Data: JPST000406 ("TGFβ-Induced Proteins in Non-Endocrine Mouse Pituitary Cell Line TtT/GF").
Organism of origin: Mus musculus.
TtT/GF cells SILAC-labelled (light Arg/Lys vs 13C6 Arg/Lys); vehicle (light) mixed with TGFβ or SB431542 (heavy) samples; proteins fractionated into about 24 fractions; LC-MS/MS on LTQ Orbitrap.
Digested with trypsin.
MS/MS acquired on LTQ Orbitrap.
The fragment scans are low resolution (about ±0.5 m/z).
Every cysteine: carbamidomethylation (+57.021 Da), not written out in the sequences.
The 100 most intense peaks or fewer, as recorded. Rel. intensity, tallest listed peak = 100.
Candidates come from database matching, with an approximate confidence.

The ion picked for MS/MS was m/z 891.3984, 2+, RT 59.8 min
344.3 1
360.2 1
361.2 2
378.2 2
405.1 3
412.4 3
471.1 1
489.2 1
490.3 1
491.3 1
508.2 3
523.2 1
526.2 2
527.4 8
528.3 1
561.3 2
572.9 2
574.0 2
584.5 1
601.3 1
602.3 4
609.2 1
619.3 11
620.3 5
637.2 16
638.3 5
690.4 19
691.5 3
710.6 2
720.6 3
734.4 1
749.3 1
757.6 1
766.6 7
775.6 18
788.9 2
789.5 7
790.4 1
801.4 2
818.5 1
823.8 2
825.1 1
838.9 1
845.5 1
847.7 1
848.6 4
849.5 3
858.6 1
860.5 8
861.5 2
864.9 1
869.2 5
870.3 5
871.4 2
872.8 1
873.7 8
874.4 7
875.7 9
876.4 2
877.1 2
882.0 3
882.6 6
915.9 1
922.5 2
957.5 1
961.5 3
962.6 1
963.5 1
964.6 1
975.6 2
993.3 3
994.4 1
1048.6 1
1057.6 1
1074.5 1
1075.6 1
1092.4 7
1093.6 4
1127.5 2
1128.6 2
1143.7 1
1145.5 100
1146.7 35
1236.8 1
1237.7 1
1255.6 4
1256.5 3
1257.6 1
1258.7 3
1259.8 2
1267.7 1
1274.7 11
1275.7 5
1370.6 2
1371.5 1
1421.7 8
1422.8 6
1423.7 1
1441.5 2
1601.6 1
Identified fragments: 412.4 y3, 508.2 b4, 527.4 y4, 528.3 y4 isotope, 619.3 b5-H2O, 637.2 b5, 638.3 b5 isotope, 690.4 y5, 691.5 y5 isotope, 775.6 y13++, 789.5 y6, 790.4 y6 isotope, 860.5 y7, 861.5 y7 isotope, 882.6 precursor-H2O++, 961.5 y8, 962.6 y8 isotope, 993.3 b9, 994.4 b9 isotope, 1092.4 b10, 1093.6 b10 isotope, 1128.6 y10-NH3, 1145.5 y10, 1146.7 y10 isotope, 1255.6 b11, 1274.7 y11, 1275.7 y11 isotope, 1370.6 b12, 1371.5 b12 isotope, 1421.7 y12, 1422.8 y12 isotope
Suggested sequence: TMQFEPSTAVYDACR(+6) [99%]
Modified residues: a heavy SILAC label on R15
Elemental formula: C69[13C]6H114N20O26S2
Monoisotopic mass: 1780.7856 Da
Mass error: -1.9 ppm
Matched intensity: 67%
Species: Mus musculus
Order not shown by the fragments: T1-M2, P6-S7, A13-R15